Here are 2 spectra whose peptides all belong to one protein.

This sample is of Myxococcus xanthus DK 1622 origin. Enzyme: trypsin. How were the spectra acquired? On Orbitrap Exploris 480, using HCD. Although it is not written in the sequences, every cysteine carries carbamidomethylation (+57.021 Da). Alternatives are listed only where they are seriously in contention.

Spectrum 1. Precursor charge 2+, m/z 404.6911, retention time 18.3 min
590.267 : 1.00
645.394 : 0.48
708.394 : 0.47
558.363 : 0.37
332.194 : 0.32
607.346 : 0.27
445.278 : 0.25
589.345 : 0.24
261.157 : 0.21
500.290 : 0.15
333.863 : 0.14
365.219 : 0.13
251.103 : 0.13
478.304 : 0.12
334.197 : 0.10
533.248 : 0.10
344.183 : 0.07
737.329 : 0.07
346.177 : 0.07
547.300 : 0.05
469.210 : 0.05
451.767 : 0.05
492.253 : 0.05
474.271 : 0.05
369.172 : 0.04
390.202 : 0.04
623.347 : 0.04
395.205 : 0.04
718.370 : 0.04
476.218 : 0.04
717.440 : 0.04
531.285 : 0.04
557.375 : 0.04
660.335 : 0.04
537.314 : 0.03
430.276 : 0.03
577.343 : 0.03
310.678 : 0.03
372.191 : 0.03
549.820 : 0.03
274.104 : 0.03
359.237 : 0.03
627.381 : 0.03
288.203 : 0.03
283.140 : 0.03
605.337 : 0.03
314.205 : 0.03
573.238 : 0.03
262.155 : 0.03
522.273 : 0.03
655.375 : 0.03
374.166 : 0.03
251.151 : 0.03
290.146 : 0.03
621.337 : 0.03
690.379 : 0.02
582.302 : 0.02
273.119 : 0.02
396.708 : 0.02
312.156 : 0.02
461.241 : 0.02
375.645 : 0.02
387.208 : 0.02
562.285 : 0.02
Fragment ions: 290.146: y2, 533.248: y4, 590.267: y5, 737.329: y6, 369.172: y6++, 273.119: y2-NH3, 573.238: y5-NH3
Top candidate: AFGGWDR
Est. probability: 0.99
Looks chimeric with: YSLLAGGK/2 at m/z 404.73, with 251.103: b2, 261.157: y3, 332.194: y4, 445.278: y5, 558.363: y6, 645.394: y7

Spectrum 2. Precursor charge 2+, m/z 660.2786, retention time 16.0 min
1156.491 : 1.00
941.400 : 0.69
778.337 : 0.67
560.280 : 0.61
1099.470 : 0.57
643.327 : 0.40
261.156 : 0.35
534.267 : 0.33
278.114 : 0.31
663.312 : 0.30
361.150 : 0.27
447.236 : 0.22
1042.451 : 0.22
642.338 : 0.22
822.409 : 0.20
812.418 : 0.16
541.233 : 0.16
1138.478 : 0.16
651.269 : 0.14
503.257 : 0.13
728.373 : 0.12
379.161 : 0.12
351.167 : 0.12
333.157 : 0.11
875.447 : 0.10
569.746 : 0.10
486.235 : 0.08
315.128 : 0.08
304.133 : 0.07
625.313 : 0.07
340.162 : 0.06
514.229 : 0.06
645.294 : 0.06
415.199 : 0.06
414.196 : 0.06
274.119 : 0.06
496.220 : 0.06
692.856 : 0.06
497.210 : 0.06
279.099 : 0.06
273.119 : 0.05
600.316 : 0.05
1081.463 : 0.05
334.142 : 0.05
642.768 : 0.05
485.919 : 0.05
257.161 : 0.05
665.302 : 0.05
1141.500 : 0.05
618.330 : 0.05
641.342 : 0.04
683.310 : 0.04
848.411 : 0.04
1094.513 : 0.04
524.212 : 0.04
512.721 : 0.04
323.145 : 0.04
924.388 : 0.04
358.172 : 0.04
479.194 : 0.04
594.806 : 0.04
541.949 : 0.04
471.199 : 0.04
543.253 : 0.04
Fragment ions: 261.156: y2, 447.236: y3, 534.267: y4, 663.312: y5, 778.337: y6, 941.400: y7, 471.199: y7++, 1042.451: y8, 1099.470: y9, 1156.491: y10, 278.114: b3, 379.161: b4, 645.294: y5-H2O, 512.721: y8-H2O++, 1081.463: y9-H2O, 541.233: y9-H2O++, 1138.478: y10-H2O, 569.746: y10-H2O++, 361.150: b4-H2O, 524.212: b5-H2O, 351.167: a4, 651.269: parent-H2O++, 274.119: internal SW, 279.099: internal YD
Top candidate: YGGTYDESWNK
Est. probability: 0.99

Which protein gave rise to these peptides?
DUF2169 domain-containing protein (MXAN_7132, Q1CWH8).

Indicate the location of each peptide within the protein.
AFGGWDR (155-161), YGGTYDESWNK (228-238).

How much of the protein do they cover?
5%, that is 18 of 356 residues.